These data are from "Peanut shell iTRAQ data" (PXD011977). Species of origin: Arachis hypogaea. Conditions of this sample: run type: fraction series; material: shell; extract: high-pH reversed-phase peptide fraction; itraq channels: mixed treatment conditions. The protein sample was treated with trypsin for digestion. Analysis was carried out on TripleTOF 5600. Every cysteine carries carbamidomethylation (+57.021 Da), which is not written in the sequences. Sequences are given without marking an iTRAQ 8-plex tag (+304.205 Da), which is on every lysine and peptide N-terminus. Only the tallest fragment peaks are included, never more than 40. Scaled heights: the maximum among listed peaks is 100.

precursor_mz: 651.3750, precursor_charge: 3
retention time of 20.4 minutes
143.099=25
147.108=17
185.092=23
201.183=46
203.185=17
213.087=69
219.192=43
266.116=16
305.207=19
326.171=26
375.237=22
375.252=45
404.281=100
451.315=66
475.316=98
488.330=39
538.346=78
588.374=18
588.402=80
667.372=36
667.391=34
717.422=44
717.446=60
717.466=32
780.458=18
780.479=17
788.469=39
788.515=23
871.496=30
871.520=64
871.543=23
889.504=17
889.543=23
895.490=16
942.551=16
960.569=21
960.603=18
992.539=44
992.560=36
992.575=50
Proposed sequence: VALEATAPDLESK (secure)
Modifications: only the fixed ones | Elemental formula: C72[13C]14H146N20[15N]2O28 | Precursor error: -2.8 ppm | Bond coverage: 12 of 12 | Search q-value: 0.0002 | Neutral mass: 1951.103 Da | Residues whose order the peaks leave open: none
Explained peaks: internal PD-CO = 185.092; internal PD = 213.087; internal PDL = 326.171; b1 = 404.281; y1 = 451.315; b2 = 475.316; y2 = 538.346; b3 = 588.402; y3 = 667.391; b4 = 717.446; y4 = 780.479; b5 = 788.469; b6-H2O = 871.520; b6 = 889.543; y5 = 895.490; b7-H2O = 942.551; b7 = 960.569; y6 = 992.560